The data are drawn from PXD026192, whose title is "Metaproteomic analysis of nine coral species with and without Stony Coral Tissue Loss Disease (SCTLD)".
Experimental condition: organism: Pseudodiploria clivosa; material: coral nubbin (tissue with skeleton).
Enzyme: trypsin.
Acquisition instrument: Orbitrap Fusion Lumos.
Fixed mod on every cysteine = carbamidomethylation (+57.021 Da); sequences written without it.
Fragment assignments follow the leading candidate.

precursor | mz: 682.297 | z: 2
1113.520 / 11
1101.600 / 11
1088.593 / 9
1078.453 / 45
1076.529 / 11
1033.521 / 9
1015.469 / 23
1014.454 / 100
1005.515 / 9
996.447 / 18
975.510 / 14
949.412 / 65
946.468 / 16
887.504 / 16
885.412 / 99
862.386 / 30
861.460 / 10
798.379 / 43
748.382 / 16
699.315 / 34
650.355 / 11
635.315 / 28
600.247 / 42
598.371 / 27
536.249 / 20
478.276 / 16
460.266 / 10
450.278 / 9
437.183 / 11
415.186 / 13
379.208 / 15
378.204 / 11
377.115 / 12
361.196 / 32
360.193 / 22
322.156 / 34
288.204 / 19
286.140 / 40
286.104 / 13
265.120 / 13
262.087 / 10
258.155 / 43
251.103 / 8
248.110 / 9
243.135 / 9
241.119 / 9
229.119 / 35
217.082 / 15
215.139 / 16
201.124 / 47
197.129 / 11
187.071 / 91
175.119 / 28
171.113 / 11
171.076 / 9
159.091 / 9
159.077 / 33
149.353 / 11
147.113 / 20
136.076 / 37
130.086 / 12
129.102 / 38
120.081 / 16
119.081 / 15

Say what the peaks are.
175.12 y1 +R
322.16 y2 +M(+15.99)
437.18 y3 +D
600.25 y4 +Y
699.32 y5 +V
862.39 y6 +Y
949.41 y7 +S
1078.45 y8 +E
187.07 b2 +N(+0.98)A
286.14 b3 +V
415.19 b4 +E
258.16 y2-CH4SO
536.25 y4-CH4SO
635.32 y5-CH4SO
798.38 y6-CH4SO
885.41 y7-CH4SO
1014.45 y8-CH4SO
1113.52 y9-CH4SO
159.08 a2
136.08 Y immonium

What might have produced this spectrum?
1. N(+0.98)AVESYVYDM(+15.99)R: secure, 98%

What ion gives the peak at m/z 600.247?
For m/z 600.247, the assignment is y4: the last 4 residues (YDMR), charge 1+.

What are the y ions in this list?
y1, y2, y3, y4, y5, y6, y7 and y8.

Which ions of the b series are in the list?
b2, b3 and b4.

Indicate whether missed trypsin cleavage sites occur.
None were missed.